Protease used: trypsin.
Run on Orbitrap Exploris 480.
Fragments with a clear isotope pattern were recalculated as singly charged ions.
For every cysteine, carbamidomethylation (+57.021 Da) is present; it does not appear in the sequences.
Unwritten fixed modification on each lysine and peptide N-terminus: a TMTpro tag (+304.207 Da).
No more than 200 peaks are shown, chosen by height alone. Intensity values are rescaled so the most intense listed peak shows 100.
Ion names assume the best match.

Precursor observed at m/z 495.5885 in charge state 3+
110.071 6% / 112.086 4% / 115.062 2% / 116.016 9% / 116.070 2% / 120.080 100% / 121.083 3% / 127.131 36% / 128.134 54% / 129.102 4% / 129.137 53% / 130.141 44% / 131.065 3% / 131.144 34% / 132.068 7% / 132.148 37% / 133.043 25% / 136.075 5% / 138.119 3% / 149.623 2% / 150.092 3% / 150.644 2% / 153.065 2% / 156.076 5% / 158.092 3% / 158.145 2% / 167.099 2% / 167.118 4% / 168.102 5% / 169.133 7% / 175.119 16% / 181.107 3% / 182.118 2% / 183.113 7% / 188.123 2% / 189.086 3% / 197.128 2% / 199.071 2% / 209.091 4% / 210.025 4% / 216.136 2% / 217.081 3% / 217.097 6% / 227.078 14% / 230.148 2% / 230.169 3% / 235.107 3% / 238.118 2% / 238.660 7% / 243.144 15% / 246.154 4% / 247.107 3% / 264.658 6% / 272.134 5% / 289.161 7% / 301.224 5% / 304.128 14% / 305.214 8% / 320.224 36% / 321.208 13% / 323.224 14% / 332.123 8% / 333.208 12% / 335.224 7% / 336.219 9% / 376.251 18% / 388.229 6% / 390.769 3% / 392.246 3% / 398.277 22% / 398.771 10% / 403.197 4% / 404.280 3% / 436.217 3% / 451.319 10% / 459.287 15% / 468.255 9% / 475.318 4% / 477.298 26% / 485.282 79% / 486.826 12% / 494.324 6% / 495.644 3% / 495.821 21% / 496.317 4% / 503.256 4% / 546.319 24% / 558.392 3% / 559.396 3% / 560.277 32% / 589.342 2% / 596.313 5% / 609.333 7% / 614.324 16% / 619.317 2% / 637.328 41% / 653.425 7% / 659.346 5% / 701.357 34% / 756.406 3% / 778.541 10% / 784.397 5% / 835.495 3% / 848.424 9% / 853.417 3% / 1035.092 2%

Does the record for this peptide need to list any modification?
Nope.

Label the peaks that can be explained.
175.119 y1 +R, 289.161 y2 +N, 388.229 y3 +V, 485.282 y4 +P, 243.144 y4(2+), 614.324 y5 +E, 701.357 y6 +S, 848.424 y7 +F, 376.251 b1 +A, 477.298 b2 +T, 637.328 b3 +C, 784.397 b4 +F, 158.092 y1-NH3, 272.134 y2-NH3, 468.255 y4-NH3, 596.313 y5-H2O, 459.287 b2-H2O, 619.317 b3-H2O, 853.417 b5-H2O, 609.333 a3, 756.406 a4, 169.133 int PV-CO, 189.086 int SE-CO, 197.128 int PV, 199.071 int SE-H2O, 217.081 int SE, 217.097 int FS-H2O, 235.107 int FS, 112.086 imm(R-NH3), 120.080 imm(F), 133.043 imm(C(cam)), 305.214 cleaved tag, 127.131 reporter ion, 128.134 reporter ion, 129.137 reporter ion, 130.141 reporter ion, 131.144 reporter ion, 132.148 reporter ion, 121.083 imm(F)+i

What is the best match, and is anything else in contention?
ATCFSEPVNR
Estimated confidence: 0.99

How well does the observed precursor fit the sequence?
Against the calculated m/z of 495.5877, the error is +1.5 ppm.

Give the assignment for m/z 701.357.
m/z 701.357, ion y6, the last 6 residues (SEPVNR), charge 1+.

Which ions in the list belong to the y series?
y1, y2, y3, y4, y5, y6 and y7.